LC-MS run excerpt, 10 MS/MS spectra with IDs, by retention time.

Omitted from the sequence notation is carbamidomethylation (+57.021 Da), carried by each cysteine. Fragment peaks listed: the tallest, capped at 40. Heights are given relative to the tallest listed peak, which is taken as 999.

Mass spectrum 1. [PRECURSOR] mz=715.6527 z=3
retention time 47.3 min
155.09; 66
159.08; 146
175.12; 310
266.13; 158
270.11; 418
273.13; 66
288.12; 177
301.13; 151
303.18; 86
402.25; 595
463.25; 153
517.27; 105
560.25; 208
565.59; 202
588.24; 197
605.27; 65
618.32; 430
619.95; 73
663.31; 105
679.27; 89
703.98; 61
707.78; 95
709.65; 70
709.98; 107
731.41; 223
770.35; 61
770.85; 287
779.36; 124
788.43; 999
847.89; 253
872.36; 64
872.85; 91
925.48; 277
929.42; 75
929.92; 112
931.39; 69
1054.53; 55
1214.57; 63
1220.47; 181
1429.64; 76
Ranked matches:
  GTEYHQSQCEHGITDVQR - 0.99
Modified residues: only the fixed ones | Molecular formula: C87H133N29O33S | Matched intensity: 94% | Cleavages seen: 15 of 17 | Organism: Leishmania tarentolae | Residues whose order the peaks leave open: G1-T2, S7-Q8
Peak identities:
m/z 159.08: b2+
m/z 175.12: y1+
m/z 266.13: int(HQ)
m/z 270.11: b3-H2O+
m/z 273.13: int(YH-CO)
m/z 288.12: b3+
m/z 301.13: int(YH)
m/z 303.18: y2+
m/z 402.25: y3+
m/z 463.25: y8++
m/z 517.27: y4+
m/z 560.25: a5+
m/z 588.24: b5+
m/z 618.32: y5+
m/z 619.95: y15+++
m/z 663.31: y11-NH3++
m/z 679.27: b11++
m/z 707.78: b12++
m/z 709.65: parent-H2O+++
m/z 709.98: parent-NH3+++
m/z 731.41: y6+
m/z 770.35: y13-H2O++
m/z 770.85: y13-NH3++
m/z 779.36: y13++
m/z 788.43: y7+
m/z 847.89: y14++
m/z 872.36: b15++
m/z 872.85: b15++ iso1
m/z 925.48: y8+
m/z 929.42: y15++
m/z 929.92: y15++ iso1
m/z 931.39: b8+
m/z 1054.53: y9+
m/z 1214.57: y10+
m/z 1220.47: b10+
m/z 1429.64: y12+

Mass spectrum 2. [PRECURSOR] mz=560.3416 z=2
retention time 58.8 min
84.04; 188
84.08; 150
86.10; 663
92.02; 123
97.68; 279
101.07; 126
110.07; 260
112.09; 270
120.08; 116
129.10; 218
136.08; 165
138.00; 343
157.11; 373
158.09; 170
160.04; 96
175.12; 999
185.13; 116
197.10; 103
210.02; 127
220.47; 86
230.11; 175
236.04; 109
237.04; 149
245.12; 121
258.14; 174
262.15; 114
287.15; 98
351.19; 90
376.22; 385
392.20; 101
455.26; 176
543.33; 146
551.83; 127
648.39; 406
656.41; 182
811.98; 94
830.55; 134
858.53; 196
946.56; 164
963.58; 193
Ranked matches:
  RGHLLAPLSR - 0.99
Modified residues: none | Molecular formula: C49H86N18O12 | Matched intensity: 59% | Cleavages seen: 7 of 9 | Organism: Leishmania tarentolae | Residues whose order the peaks leave open: G2-H3, P7-L8
Peak identities:
m/z 86.10: imm. L/I
m/z 110.07: imm. H
m/z 112.09: imm. R-NH3
m/z 157.11: y1-H2O+
m/z 158.09: y1-NH3+
m/z 175.12: y1+
m/z 185.13: int(LA)
m/z 197.10: b2-NH3+
m/z 245.12: y2-NH3+
m/z 262.15: y2+
m/z 351.19: b3+
m/z 455.26: y4-NH3+
m/z 543.33: y5+
m/z 551.83: parent-NH3++
m/z 648.39: b6+
m/z 656.41: y6+
m/z 858.53: b8+
m/z 946.56: y9-NH3+
m/z 963.58: y9+

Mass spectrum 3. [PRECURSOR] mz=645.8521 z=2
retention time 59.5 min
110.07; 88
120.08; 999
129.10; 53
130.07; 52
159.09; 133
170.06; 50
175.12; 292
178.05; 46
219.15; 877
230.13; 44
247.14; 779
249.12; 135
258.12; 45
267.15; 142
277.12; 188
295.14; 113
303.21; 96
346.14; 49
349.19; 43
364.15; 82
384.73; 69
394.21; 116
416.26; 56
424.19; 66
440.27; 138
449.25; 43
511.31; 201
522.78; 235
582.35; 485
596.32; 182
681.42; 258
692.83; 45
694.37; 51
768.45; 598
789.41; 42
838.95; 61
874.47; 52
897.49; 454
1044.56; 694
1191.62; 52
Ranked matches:
  VFFESVAAHKR - 0.99
Modified residues: none | Molecular formula: C60H91N17O15 | Matched intensity: 91% | Cleavages seen: 10 of 10 | Organism: Leishmania tarentolae | Residues whose order the peaks leave open: none
Peak identities:
m/z 110.07: imm. H
m/z 120.08: imm. F
m/z 175.12: y1+
m/z 219.15: a2+
m/z 247.14: b2+
m/z 249.12: int(FE-CO)
m/z 267.15: int(FF-CO)
m/z 277.12: int(FE)
m/z 295.14: int(FF)
m/z 303.21: y2+
m/z 346.14: int(FES-H2O)
m/z 364.15: int(FES)
m/z 384.73: y7++
m/z 394.21: b3+
m/z 424.19: int(FFE)
m/z 440.27: y3+
m/z 449.25: y8++
m/z 511.31: y4+
m/z 522.78: y9++
m/z 582.35: y5+
m/z 596.32: y10++
m/z 681.42: y6+
m/z 768.45: y7+
m/z 897.49: y8+
m/z 1044.56: y9+
m/z 1191.62: y10+

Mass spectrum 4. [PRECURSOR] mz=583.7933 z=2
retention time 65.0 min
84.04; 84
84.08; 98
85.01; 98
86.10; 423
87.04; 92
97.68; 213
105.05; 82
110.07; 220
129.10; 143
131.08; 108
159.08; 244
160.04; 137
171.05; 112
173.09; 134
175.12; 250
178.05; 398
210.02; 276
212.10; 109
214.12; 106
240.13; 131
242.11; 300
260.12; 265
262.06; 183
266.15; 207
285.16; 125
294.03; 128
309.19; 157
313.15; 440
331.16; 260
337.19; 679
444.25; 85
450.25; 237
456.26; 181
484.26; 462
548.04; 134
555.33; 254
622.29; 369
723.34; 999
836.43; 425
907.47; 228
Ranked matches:
  TGTAITGDFQR - 0.99
Modified residues: none | Molecular formula: C49H79N15O18 | Matched intensity: 51% | Cleavages seen: 7 of 10 | Organism: Leishmania tarentolae | Residues whose order the peaks leave open: T1-G2, G7-D8, F9-Q10
Peak identities:
m/z 84.04: imm. Q-NH3
m/z 86.10: imm. L/I
m/z 131.08: a2+
m/z 159.08: b2+
m/z 173.09: int(TA)
m/z 175.12: y1+
m/z 242.11: b3-H2O+
m/z 260.12: b3+
m/z 313.15: b4-H2O+
m/z 331.16: b4+
m/z 444.25: b5+
m/z 450.25: y3+
m/z 622.29: y5+
m/z 723.34: y6+
m/z 836.43: y7+
m/z 907.47: y8+

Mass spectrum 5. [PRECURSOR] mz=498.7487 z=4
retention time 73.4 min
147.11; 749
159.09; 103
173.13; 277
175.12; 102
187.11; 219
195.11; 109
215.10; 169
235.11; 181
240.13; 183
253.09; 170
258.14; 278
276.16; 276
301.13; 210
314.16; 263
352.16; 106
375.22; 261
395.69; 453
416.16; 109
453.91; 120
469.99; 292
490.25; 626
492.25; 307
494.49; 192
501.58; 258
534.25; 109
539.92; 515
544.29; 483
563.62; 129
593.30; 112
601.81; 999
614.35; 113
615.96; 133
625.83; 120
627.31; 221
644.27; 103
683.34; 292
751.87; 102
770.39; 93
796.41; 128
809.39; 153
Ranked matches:
  DFRKPTRWDYHDVEK - 0.99
Modified residues: none | Molecular formula: C90H130N26O26 | Matched intensity: 81% | Cleavages seen: 8 of 14 | Organism: Leishmania tarentolae | Residues whose order the peaks leave open: F2-W8
Peak identities:
m/z 147.11: y1+
m/z 159.09: imm. W
m/z 187.11: int(DV-CO)
m/z 215.10: int(DV)
m/z 235.11: a2+
m/z 253.09: int(HD)
m/z 258.14: y2-H2O+
m/z 276.16: y2+
m/z 301.13: int(YH)
m/z 314.16: y5++
m/z 352.16: int(HDV)
m/z 375.22: y3+
m/z 395.69: y6++
m/z 416.16: int(DYH)
m/z 469.99: y14++++
m/z 490.25: y4+
m/z 494.49: parent-NH3++++
m/z 501.58: b11+++
m/z 539.92: b12+++
m/z 544.29: b8++
m/z 593.30: b9-NH3++
m/z 601.81: b9++
m/z 615.96: b14+++
m/z 627.31: y5+
m/z 683.34: b10++
m/z 751.87: b11++
m/z 809.39: b12++

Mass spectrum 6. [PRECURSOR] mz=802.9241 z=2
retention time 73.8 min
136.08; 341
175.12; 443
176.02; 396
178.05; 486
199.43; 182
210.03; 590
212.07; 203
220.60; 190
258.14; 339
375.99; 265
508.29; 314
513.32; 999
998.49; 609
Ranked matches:
  SAVLHVDAPSDPAVAR - 0.90
Modified residues: none | Molecular formula: C69H113N21O23 | Matched intensity: 50% | Cleavages seen: 5 of 15 | Organism: Leishmania tarentolae | Residues whose order the peaks leave open: S1-V3, L4-H5, D7-D11, P12-A15
Peak identities:
m/z 175.12: y1+
m/z 258.14: b3+
m/z 508.29: b5+
m/z 513.32: y5+
m/z 998.49: y10+

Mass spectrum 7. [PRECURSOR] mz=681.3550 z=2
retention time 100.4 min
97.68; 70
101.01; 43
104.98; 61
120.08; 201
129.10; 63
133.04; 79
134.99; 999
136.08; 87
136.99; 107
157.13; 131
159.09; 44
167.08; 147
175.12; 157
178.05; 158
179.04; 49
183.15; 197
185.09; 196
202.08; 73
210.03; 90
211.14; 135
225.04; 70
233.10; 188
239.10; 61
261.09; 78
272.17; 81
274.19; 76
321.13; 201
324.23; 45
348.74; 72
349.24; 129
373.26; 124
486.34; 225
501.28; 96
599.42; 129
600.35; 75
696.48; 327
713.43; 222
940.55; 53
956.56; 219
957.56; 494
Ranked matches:
  GGFCNILVTQPR - 0.90
Modified residues: only the fixed ones | Molecular formula: C59H96N18O17S | Matched intensity: 16% | Cleavages seen: 6 of 11 | Organism: Leishmania tarentolae | Residues whose order the peaks leave open: G1-C4, N5-I6, T9-Q10
Peak identities:
m/z 120.08: imm. F
m/z 133.04: imm. C(cam)
m/z 175.12: y1+
m/z 272.17: y2+
m/z 501.28: y4+
m/z 600.35: y5+
m/z 713.43: y6+
m/z 940.55: y8+

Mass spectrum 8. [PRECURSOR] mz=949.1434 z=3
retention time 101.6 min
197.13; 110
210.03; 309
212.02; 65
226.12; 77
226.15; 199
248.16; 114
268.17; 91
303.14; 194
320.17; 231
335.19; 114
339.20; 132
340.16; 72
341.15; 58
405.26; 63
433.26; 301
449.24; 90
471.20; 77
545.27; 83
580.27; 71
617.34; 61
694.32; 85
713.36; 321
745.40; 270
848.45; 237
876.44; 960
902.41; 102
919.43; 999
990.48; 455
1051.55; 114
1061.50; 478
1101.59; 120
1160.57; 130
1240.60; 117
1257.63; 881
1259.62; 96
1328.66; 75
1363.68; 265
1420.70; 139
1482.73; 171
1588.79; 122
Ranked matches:
  YRIPSQMPKFDGPAPVAAPQNMNSTK - 0.99
Modified residues: none | Molecular formula: C125H197N35O37S2 | Matched intensity: 93% | Cleavages seen: 19 of 25 | Organism: Leishmania tarentolae | Residues whose order the peaks leave open: Y1-R2, P4-S5, P8-K9, F10-D11, P19-Q20, T25-K26
Peak identities:
m/z 197.13: int(PV)
m/z 226.12: int(PQ)
m/z 226.15: int(PK)
m/z 248.16: y2+
m/z 268.17: int(APV)
m/z 303.14: b2-NH3+
m/z 320.17: b2+
m/z 335.19: y3+
m/z 339.20: int(APVA)
m/z 340.16: int(PQN)
m/z 405.26: a3+
m/z 433.26: b3+
m/z 449.24: y4+
m/z 471.20: int(PQNM)
m/z 545.27: int(PKFDG)
m/z 580.27: y5+
m/z 617.34: b5+
m/z 694.32: y6+
m/z 713.36: y14++
m/z 745.40: b6+
m/z 848.45: a7+
m/z 876.44: b7+
m/z 902.41: y8-NH3+
m/z 919.43: y8+
m/z 990.48: y9+
m/z 1061.50: y10+
m/z 1101.59: b9+
m/z 1160.57: y11+
m/z 1240.60: y12-NH3+
m/z 1257.63: y12+
m/z 1328.66: y13+
m/z 1363.68: b11+
m/z 1420.70: b12+
m/z 1482.73: y15+
m/z 1588.79: b14+

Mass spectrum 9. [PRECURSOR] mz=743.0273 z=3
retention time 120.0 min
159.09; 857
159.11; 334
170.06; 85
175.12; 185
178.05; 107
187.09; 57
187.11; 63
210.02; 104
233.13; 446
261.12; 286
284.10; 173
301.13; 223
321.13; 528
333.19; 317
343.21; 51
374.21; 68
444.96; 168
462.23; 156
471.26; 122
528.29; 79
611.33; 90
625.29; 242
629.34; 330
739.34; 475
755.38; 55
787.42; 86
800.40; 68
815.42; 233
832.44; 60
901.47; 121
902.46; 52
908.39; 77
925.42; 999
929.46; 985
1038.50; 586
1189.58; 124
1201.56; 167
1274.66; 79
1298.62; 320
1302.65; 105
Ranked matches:
  RSVQGTWNPYLWNYEGTR - 0.99
Modified residues: none | Molecular formula: C101H143N29O29 | Matched intensity: 84% | Cleavages seen: 14 of 17 | Organism: Leishmania tarentolae | Residues whose order the peaks leave open: R1-V3, G16-T17
Peak identities:
m/z 159.09: imm. W
m/z 159.11: int(SV-CO)
m/z 175.12: y1+
m/z 187.11: int(SV)
m/z 233.13: int(PY-CO)
m/z 261.12: int(PY)
m/z 301.13: int(WN)
m/z 333.19: y3+
m/z 343.21: b3+
m/z 374.21: int(PYL)
m/z 462.23: y4+
m/z 471.26: b4+
m/z 528.29: b5+
m/z 611.33: b6-H2O+
m/z 625.29: y5+
m/z 629.34: b6+
m/z 739.34: y6+
m/z 787.42: a7+
m/z 815.42: b7+
m/z 908.39: y7-NH3+
m/z 925.42: y7+
m/z 929.46: b8+
m/z 1038.50: y8+
m/z 1189.58: b10+
m/z 1201.56: y9+
m/z 1274.66: a11+
m/z 1298.62: y10+
m/z 1302.65: b11+

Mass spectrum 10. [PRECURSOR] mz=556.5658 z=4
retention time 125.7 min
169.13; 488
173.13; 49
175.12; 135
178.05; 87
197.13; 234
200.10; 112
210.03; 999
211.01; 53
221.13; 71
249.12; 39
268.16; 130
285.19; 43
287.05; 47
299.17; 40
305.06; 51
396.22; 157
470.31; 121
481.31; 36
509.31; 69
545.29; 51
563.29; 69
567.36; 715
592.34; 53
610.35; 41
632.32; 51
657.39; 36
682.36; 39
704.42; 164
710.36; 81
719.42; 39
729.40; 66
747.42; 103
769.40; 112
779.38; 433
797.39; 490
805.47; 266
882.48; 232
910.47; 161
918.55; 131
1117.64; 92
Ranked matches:
  GRTFTFSIPVAQLTHPPVVR - 0.99
Modified residues: none | Molecular formula: C103H163N29O26 | Matched intensity: 74% | Cleavages seen: 11 of 19 | Organism: Leishmania tarentolae | Residues whose order the peaks leave open: G1-T5, P9-V10, A11-Q12, P17-V19
Peak identities:
m/z 169.13: int(PV-CO)
m/z 175.12: y1+
m/z 197.13: int(PV)
m/z 200.10: int(AQ)
m/z 221.13: int(TF-CO)
m/z 249.12: int(TF)
m/z 268.16: int(PVA)
m/z 299.17: int(VAQ)
m/z 396.22: int(PVAQ)
m/z 470.31: y4+
m/z 509.31: int(PVAQL)
m/z 545.29: b5-H2O+
m/z 563.29: b5+
m/z 567.36: y5+
m/z 610.35: int(PVAQLT)
m/z 657.39: y12++
m/z 682.36: a6+
m/z 704.42: y6+
m/z 710.36: b6+
m/z 769.40: a7+
m/z 779.38: b7-H2O+
m/z 797.39: b7+
m/z 805.47: y7+
m/z 882.48: a8+
m/z 910.47: b8+
m/z 918.55: y8+
m/z 1117.64: y10+

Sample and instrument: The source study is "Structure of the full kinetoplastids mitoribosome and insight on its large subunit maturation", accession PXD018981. Organisms in this study: Leishmania tarentolae and Trypanosoma cruzi cruzi. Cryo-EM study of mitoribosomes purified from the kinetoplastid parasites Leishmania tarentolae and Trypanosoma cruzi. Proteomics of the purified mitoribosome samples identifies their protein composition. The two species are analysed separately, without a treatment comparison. The proteins underwent trypsin digestion. Spectra from Q Exactive, fragmentation method HCD.